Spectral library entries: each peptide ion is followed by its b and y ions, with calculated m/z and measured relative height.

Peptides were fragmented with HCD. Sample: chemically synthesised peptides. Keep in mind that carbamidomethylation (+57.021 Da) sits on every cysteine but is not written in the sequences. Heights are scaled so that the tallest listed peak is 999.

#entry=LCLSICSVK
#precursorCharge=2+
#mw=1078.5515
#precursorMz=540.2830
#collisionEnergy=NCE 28
806.444 (999) <y7>
274.122 (596) <b2>
693.360 (547) <y6>
966.475 (210) <y8>
483.741 (209) <y8^2+>
493.244 (124) <y4>
606.328 (101) <y5>
387.206 (69) <b3>
333.213 (59) <y3>
147.113 (54) <y1>
474.238 (27) <b4>
246.181 (21) <y2>
403.726 (8) <y7^2+>
587.322 (5) <b5>
$$$$

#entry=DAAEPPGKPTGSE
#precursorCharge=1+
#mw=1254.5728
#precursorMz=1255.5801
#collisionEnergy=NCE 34
869.436 (999) <y9>
490.214 (126) <y5>
772.384 (120) <y8>
618.309 (50) <y6>
258.108 (48) <b3>
387.151 (43) <b4>
484.204 (42) <b5>
675.331 (36) <y7>
187.071 (30) <b2>
1140.553 (21) <y12>
998.479 (18) <y10>
581.257 (15) <b6>
638.278 (13) <b7>
863.426 (13) <b9>
766.373 (12) <b8>
1069.516 (9) <y11>
$$$$

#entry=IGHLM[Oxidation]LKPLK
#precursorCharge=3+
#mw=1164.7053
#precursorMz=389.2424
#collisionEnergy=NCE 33
357.250 (999) <y3>
308.172 (739) <b3>
147.113 (601) <y1>
526.818 (259) <y9^2+>
260.197 (251) <y2>
568.291 (196) <b5>
858.548 (133) <y7>
485.345 (123) <y4>
498.307 (123) <y8^2+>
745.464 (112) <y6>
171.113 (93) <b2>
453.765 (92) <b8^2+>
598.429 (86) <y5>
421.256 (79) <b4>
429.778 (78) <y7^2+>
179.128 (77) <y3^2+>
373.236 (51) <y6^2+>
405.239 (24) <b7^2+>
809.470 (23) <b7>
510.307 (19) <b9^2+>
906.523 (17) <b8>
284.649 (8) <b5^2+>
299.718 (7) <y5^2+>
$$$$

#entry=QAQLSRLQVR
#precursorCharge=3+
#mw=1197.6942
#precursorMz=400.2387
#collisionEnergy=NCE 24
379.735 (999) <y6^2+>
436.277 (945) <y7^2+>
500.307 (735) <y8^2+>
535.825 (292) <y9^2+>
200.103 (86) <b2>
336.219 (86) <y5^2+>
175.119 (74) <y1>
402.246 (53) <y3>
515.330 (50) <y4>
274.187 (49) <y2>
$$$$

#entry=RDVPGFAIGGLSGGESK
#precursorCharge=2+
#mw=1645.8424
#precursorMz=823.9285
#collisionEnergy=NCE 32
234.145 (999) <y2>
791.389 (694) <y9>
856.468 (600) <b8>
371.204 (580) <b3>
564.262 (524) <y6>
743.383 (417) <b7>
272.135 (395) <b2>
477.230 (389) <y5>
1413.712 (343) <b15>
1083.595 (328) <b11>
147.113 (288) <y1>
970.510 (283) <b10>
1276.653 (245) <y14>
672.346 (241) <b6>
420.209 (199) <y4>
904.473 (198) <y10>
913.489 (184) <b9>
734.368 (173) <y8>
1170.627 (162) <b12>
975.511 (145) <y11>
1227.648 (143) <b13>
1284.670 (135) <b14>
525.278 (110) <b5>
677.346 (104) <y7>
1500.744 (89) <b16>
485.759 (88) <b10^2+>
363.187 (82) <y3>
1375.722 (35) <y15>
457.248 (33) <b9^2+>
585.817 (26) <b12^2+>
1179.600 (23) <y13>
642.838 (23) <b14^2+>
428.737 (22) <b8^2+>
1122.579 (19) <y12>
$$$$

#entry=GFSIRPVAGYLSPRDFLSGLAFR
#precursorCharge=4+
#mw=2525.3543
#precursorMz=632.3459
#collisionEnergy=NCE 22
774.762 (999) <y21^3+>
683.367 (472) <y12^2+>
757.436 (378) <b7>
739.909 (313) <y13^2+>
650.362 (235) <y6>
639.851 (201) <y11^2+>
882.465 (193) <b16^2+>
939.007 (159) <b17^2+>
393.224 (158) <y3>
205.097 (153) <b2>
885.494 (142) <b9>
745.751 (136) <y20^3+>
524.782 (133) <b10^2+>
563.330 (123) <y5>
1011.034 (110) <b19^2+>
581.324 (105) <b11^2+>
325.685 (96) <y6^2+>
708.057 (91) <y19^3+>
849.952 (90) <y15^2+>
624.840 (88) <b12^2+>
1048.557 (86) <b10>
673.367 (73) <b13^2+>
506.309 (63) <y4>
493.609 (58) <y13^3+>
626.340 (52) <b17^3+>
828.473 (52) <b8>
821.441 (47) <y14^2+>
414.740 (44) <b8^2+>
656.023 (42) <y18^3+>
292.129 (39) <b3>
443.251 (39) <b9^2+>
322.187 (29) <y2>
$$$$

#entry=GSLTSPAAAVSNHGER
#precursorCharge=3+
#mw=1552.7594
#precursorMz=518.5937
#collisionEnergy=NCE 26
554.778 (999) <y11^2+>
648.818 (741) <y13^2+>
598.294 (725) <y12^2+>
705.360 (150) <y14^2+>
699.317 (115) <y6>
359.193 (84) <b4>
798.385 (78) <y7>
869.422 (71) <y8>
470.733 (54) <y9^2+>
940.460 (50) <y9>
506.252 (45) <y10^2+>
145.061 (38) <b2>
258.145 (29) <b3>
1011.497 (27) <y10>
446.225 (26) <b5>
612.285 (24) <y5>
498.242 (22) <y4>
435.215 (21) <y8^2+>
1108.549 (18) <y11>
361.183 (17) <y3>
175.119 (13) <y1>
399.696 (12) <y7^2+>
350.162 (10) <y6^2+>
249.625 (4) <y4^2+>
306.646 (4) <y5^2+>
685.352 (3) <b8>
1195.581 (2) <y12>
304.162 (2) <y2>
$$$$

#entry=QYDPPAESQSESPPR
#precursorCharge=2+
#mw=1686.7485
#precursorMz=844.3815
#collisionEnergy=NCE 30
641.307 (999) <y12^2+>
1281.607 (323) <y12>
1184.554 (163) <y11>
887.422 (108) <y8>
369.224 (91) <y3>
592.781 (72) <y11^2+>
1016.464 (72) <y9>
407.156 (61) <b3>
456.257 (59) <y4>
1396.634 (58) <y13>
1087.501 (46) <y10>
672.331 (43) <y6>
292.129 (43) <b2>
698.821 (35) <y13^2+>
800.390 (24) <y7>
801.341 (17) <b7>
585.299 (15) <y5>
272.172 (10) <y2>
504.209 (10) <b4>
175.119 (9) <y1>
1319.539 (8) <b12>
601.262 (4) <b5>
$$$$

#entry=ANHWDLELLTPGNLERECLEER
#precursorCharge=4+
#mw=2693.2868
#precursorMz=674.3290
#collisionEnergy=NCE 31
751.357 (999) <y12^2+>
801.881 (316) <y13^2+>
501.240 (191) <y12^3+>
979.463 (170) <b8>
866.379 (156) <b7>
858.423 (131) <y14^2+>
702.830 (112) <y11^2+>
175.119 (59) <y1>
490.235 (57) <b8^2+>
304.162 (52) <y2>
737.337 (46) <b6>
914.965 (37) <y15^2+>
1092.547 (37) <b9>
597.301 (34) <b10^2+>
624.253 (34) <b5>
323.146 (31) <b3>
433.693 (27) <b7^2+>
534.923 (25) <y13^3+>
546.777 (20) <b9^2+>
1093.542 (19) <y18^2+>
617.298 (15) <y9^2+>
496.235 (13) <y7^2+>
546.288 (13) <y4>
509.226 (13) <b4>
1193.595 (10) <b10>
706.319 (10) <y5>
560.756 (9) <y8^2+>
$$$$

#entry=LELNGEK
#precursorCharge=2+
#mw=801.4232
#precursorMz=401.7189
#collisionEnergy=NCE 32
345.177 (999) <y6^2+>
147.113 (733) <y1>
689.346 (726) <y6>
560.304 (267) <y5>
447.220 (220) <y4>
243.134 (161) <b2>
$$$$